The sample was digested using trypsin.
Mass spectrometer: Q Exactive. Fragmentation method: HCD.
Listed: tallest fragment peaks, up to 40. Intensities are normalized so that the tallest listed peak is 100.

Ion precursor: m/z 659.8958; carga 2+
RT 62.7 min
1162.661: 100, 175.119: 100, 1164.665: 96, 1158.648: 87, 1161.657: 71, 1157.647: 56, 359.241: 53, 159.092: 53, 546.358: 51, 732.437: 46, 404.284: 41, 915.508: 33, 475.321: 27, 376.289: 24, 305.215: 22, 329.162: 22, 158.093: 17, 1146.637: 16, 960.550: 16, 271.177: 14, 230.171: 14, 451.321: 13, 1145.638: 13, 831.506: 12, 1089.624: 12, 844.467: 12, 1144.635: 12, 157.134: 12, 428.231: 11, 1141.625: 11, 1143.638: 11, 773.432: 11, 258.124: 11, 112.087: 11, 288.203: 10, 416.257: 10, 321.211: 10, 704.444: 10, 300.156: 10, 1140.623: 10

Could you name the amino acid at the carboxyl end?
Arginine, written R.

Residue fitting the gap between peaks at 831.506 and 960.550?
The peaks are 129.044 apart, matching glutamate (E) with residue mass 129.043.

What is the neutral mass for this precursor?
M = (m/z − 1.00728) × 2 = 1317.777 Da.

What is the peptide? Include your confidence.
1) (+304.21)-VAAWVEALR	0.99

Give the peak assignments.
- y1, 175.119
- y2, 288.203
- y3, 359.241
- y6, 773.432
- y7, 844.467
- y8, 915.508
- b1, 404.284
- b2, 475.321
- b3, 546.358
- b4, 732.437
- b5, 831.506
- b6, 960.550
- y1-NH3, 158.093
- y2-NH3, 271.177
- a1, 376.289
- a4, 704.444
- AW internal, 258.124
- VEA internal, 300.156
- AAW internal, 329.162
- AAWV internal, 428.231
- immonium R-NH3, 112.087
- immonium W, 159.092
- cleaved tag, 305.215